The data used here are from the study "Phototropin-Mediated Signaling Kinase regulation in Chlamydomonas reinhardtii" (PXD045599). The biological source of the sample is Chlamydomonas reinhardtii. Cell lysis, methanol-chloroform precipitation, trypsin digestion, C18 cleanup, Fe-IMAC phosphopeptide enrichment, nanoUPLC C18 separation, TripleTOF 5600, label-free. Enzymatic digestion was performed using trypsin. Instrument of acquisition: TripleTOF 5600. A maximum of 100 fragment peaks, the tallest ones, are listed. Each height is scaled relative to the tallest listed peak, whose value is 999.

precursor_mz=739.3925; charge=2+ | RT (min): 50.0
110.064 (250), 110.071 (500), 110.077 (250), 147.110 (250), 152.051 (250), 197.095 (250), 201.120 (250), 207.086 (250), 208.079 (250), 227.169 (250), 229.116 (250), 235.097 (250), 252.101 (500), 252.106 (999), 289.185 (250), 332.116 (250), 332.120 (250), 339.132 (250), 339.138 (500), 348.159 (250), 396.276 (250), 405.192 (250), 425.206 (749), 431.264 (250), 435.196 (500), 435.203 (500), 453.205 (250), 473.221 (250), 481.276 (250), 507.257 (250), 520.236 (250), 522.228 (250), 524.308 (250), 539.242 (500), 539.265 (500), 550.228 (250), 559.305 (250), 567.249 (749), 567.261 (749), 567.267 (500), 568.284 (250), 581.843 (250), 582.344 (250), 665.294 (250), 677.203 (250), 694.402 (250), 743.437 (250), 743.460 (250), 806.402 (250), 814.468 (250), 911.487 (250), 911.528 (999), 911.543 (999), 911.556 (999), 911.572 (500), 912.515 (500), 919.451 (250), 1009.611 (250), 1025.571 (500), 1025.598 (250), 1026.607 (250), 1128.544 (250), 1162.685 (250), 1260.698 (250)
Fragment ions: 147.11 = y1, 289.19 = y3, 431.26 = y5, 743.44 = y8, 814.47 = y9, 911.53 = y10, 1025.57 = y11, 229.12 = b2, 453.21 = b4, 567.25 = b5, 919.45 = b9, 435.20 = b4-H2O, 550.23 = b5-NH3, 201.12 = a2, 339.14 = int. SHN, 481.28 = int. PAALQ, 110.07 = imm. H
Peptide: DLSHNPAALQAAAAK
Posterior probability: 0.99
Competing matches: none
Calculated mass: 1476.7685 Da
Organism: Chlamydomonas reinhardtii
Order not fixed by the main ion series: D1-L2, S3-H4, A8-L9